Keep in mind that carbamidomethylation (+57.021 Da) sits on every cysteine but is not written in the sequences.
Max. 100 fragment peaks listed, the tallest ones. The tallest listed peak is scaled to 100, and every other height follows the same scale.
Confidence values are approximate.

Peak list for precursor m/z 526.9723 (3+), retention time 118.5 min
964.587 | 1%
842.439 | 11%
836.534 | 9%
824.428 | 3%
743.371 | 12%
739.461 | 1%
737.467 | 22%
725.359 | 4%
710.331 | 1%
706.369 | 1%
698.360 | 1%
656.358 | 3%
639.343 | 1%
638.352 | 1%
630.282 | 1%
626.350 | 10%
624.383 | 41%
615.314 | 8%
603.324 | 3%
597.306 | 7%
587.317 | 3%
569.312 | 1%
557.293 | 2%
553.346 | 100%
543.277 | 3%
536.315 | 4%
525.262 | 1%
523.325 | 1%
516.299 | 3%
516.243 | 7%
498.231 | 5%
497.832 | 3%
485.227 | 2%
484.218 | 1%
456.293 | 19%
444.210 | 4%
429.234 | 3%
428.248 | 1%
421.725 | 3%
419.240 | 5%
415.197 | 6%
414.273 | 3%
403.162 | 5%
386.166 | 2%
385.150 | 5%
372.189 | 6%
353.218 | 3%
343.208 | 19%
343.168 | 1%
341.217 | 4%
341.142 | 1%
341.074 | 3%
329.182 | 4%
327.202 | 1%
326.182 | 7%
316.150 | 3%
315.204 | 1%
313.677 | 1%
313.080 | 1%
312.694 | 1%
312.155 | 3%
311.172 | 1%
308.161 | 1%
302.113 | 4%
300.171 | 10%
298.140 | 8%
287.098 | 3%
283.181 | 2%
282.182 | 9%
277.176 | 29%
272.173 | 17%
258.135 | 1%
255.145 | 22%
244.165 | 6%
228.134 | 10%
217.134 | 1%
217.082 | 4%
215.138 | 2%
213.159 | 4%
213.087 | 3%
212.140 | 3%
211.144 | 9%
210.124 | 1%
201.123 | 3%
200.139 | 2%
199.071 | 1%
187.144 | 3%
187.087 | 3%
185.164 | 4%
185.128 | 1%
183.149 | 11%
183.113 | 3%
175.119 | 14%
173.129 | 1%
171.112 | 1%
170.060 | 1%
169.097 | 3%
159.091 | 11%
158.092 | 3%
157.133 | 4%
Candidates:
#1 LWDTVQVLAPLAPR (confidence 0.99)
PTMs: none | Chemical formula: C74H119N19O19 | Theoretical neutral mass: 1577.8930 Da | Explained intensity: 83% | Cleavages seen: 12 of 13 | Protein match: Methylenetetrahydrofolate reductase (metF, Q5LP36) | Position in protein: 41-54 | Organism: Ruegeria pomeroyi | Stretches of unproven order: L1-W2
Labelled peaks: [(157.133, "internal-LA-CO"), (158.092, "y1-NH3"), (159.091, "W immonium"), (169.097, "internal-AP"), (173.129, "internal-TV-CO"), (175.119, "y1"), (183.113, "internal-TV-H2O"), (183.149, "internal-PL-CO"), (185.128, "internal-LA"), (185.164, "internal-VL-CO"), (199.071, "internal-DT-H2O"), (200.139, "internal-VQ-CO"), (201.123, "internal-TV"), (211.144, "internal-PL"), (213.159, "internal-VL"), (217.082, "internal-DT"), (228.134, "internal-VQ"), (255.145, "y2-NH3"), (272.173, "y2"), (277.176, "y5²⁺"), (282.182, "internal-LAP"), (298.140, "internal-DTV-H2O"), (300.171, "b2"), (302.113, "internal-WD"), (311.172, "internal-TVQ-H2O"), (312.694, "y6²⁺"), (316.150, "internal-DTV"), (326.182, "y3-NH3"), (327.202, "internal-VQV"), (329.182, "internal-TVQ"), (341.217, "internal-QVL"), (343.208, "y3"), (353.218, "internal-APLA"), (385.150, "internal-WDT-H2O"), (403.162, "internal-WDT"), (415.197, "b3"), (428.248, "internal-TVQV"), (444.210, "internal-DTVQ"), (456.293, "y4"), (498.231, "b4-H2O"), (516.243, "b4"), (536.315, "y5-NH3"), (553.346, "y5"), (587.317, "a5"), (597.306, "b5-H2O"), (615.314, "b5"), (624.383, "y6"), (725.359, "b6-H2O"), (737.467, "y7"), (743.371, "b6"), (824.428, "b7-H2O"), (836.534, "y8"), (842.439, "b7"), (964.587, "y9")]
Likely also present: DGNVVIELLPDVAPK/3 at m/z 526.96, with y2 244.165, b3 287.098, y3 315.204, b4 386.166, y4 414.273, y6 626.350

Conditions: Organisms in this study: Alteromonas macleodii and Ruegeria pomeroyi DSS-3. The sample: strain: DSS-3; material: cells; medium: glucose + acetate. The digest was prepared with trypsin. The instrument used was Orbitrap Fusion.